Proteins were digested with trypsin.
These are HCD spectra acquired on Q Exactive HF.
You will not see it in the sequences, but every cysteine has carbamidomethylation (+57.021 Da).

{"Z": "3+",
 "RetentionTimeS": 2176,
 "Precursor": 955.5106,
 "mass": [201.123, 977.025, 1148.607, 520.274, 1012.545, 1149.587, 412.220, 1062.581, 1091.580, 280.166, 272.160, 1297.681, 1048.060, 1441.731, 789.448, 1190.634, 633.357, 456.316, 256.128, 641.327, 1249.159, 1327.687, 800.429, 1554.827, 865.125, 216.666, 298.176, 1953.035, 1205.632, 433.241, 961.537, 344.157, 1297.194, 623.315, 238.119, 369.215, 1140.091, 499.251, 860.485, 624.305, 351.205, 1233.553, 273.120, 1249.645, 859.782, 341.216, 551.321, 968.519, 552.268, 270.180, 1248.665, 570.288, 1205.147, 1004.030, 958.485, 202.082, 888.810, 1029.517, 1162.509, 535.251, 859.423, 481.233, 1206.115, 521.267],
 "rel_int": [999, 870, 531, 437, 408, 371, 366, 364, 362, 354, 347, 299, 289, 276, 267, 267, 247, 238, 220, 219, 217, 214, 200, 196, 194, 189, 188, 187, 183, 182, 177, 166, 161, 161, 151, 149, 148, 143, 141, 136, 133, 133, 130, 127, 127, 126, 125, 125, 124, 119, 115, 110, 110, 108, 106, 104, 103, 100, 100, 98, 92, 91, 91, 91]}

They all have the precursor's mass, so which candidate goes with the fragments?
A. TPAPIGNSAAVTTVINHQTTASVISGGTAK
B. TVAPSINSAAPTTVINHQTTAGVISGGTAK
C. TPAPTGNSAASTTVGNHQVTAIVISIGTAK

Pick B, TVAPSINSAAPTTVINHQTTAGVISGGTAK.

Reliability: 99%
Peak identities:
201.123,b2
202.082,int NS
238.119,int APS-H2O
256.128,int APS
270.180,int GVI
272.160,b3
273.120,int NSA
280.166,int PSI-H2O
298.176,int PSI
344.157,int NSAA
351.205,b4-H2O
369.215,b4
412.220,int PSIN
433.241,y5
499.251,int PSINS
520.274,y6
551.321,b6-H2O
570.288,int PSINSA
633.357,y7
789.448,y9
860.485,y10
865.125,y27+++
888.810,y28+++
961.537,y11
968.519,y20-NH3++
977.025,y20++
1004.030,y21-NH3++
1012.545,y21++
1048.060,y22++
1062.581,y12
1091.580,y23++
1140.091,y24-NH3++
1148.607,y24++
1190.634,y13
1205.147,y25++
1248.665,y26++
1249.159,y26++ iso1
1297.194,y27++
1327.687,y14
1441.731,y15
1554.827,y16
1953.035,y20